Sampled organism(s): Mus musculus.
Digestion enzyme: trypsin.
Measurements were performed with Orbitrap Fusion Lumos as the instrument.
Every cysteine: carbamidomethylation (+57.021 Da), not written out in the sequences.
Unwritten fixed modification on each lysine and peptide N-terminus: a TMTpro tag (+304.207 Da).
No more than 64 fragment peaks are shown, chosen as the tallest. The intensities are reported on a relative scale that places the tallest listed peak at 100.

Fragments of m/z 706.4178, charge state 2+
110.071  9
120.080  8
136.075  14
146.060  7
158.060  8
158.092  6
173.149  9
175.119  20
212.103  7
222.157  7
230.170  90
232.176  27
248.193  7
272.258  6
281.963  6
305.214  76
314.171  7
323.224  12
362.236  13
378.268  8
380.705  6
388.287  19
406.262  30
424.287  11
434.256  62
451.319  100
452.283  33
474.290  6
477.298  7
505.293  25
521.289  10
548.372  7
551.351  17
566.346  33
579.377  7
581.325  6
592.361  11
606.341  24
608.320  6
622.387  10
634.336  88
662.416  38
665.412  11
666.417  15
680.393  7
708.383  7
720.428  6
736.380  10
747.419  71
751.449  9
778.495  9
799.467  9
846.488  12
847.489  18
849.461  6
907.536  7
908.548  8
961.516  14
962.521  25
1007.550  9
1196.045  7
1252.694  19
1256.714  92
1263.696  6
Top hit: EAELVDK
Confidence: 0.99
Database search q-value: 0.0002
From protein: Receptor-interacting serine/threonine-protein kinase 3 (Ripk3, Q9QZL0)
Species: Mus musculus
Matched peaks: 451.319 (y1 +K); 566.346 (y2 +D); 665.412 (y3 +V); 778.495 (y4 +L); 907.536 (y5 +E); 434.256 (b1 +E); 505.293 (b2 +A); 634.336 (b3 +E); 747.419 (b4 +L); 846.488 (b5 +V); 961.516 (b6 +D); 406.262 (a1); 477.298 (a2); 606.341 (a3); 314.171 (internal AEL); 305.214 (tag ion)